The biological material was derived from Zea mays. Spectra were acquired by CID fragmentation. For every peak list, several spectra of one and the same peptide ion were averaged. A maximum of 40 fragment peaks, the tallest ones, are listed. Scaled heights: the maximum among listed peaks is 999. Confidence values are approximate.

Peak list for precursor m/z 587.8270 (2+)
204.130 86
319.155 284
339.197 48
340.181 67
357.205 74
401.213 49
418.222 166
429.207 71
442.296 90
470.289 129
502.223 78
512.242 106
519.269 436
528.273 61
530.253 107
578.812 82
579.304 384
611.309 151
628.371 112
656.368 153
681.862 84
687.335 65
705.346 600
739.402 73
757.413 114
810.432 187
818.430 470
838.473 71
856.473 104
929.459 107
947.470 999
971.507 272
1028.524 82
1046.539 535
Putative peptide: KVELWTVDGK
P(correct): 99%
Mods: none; Molecular formula: C54H87N13O16; Monoisotopic mass: 1173.6394 Da; Bond coverage: 9 of 9
Identified fragments:
m/z 204.130: y2
m/z 319.155: y3
m/z 339.197: b3-H2O
m/z 340.181: b3-NH3
m/z 357.205: b3
m/z 401.213: int(LWT)
m/z 418.222: y4
m/z 429.207: int(ELW)
m/z 442.296: a4
m/z 470.289: b4
m/z 502.223: int(WTVD)
m/z 519.269: y5
m/z 528.273: int(VELW)
m/z 530.253: int(ELWT)
m/z 578.812: precursor-H2O++
m/z 579.304: precursor-NH3++
m/z 628.371: a5
m/z 656.368: b5
m/z 687.335: y6-H2O
m/z 705.346: y6
m/z 739.402: b6-H2O
m/z 757.413: b6
m/z 818.430: y7
m/z 838.473: b7-H2O
m/z 856.473: b7
m/z 929.459: y8-H2O
m/z 947.470: y8
m/z 971.507: b8
m/z 1028.524: b9
m/z 1046.539: y9